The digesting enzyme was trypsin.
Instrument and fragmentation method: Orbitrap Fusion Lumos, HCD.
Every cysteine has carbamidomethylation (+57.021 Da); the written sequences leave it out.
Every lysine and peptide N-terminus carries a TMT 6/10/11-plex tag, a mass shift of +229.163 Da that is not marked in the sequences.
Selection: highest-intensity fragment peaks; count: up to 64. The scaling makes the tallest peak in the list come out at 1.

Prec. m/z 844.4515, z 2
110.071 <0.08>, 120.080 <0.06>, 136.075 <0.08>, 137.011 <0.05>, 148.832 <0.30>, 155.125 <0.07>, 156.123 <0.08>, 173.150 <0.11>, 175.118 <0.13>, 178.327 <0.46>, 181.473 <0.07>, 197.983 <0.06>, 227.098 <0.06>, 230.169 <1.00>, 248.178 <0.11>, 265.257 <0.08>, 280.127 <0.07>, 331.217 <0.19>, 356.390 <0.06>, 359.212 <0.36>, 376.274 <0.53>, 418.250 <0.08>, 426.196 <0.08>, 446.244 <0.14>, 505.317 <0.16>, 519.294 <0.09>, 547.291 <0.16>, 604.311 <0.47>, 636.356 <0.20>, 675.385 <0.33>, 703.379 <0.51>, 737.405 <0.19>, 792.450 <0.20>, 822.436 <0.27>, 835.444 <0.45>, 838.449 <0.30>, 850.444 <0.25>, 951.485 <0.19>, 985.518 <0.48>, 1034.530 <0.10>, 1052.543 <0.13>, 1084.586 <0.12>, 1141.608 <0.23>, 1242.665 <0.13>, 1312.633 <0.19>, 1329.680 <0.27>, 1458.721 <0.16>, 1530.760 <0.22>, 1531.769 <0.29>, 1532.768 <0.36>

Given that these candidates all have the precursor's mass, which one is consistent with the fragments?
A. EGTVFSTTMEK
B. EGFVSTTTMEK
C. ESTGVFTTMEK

Result: C, ESTGVFTTMEK.

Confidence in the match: confident, 99%
Interpreted peaks:
120.08  Imm-F
230.17  whole tag
331.22  a1
359.21  b1
376.27  y1
418.25  a2
446.24  b2
505.32  y2
519.29  a3
547.29  b3
604.31  b4
636.36  y3
675.39  a5
703.38  b5
737.41  y4
835.44  parent-H2O++
838.45  y5
850.44  b6
985.52  y6
1034.53  b8-H2O
1052.54  b8
1084.59  y7
1141.61  y8
1242.67  y9
1312.63  b10
1329.68  y10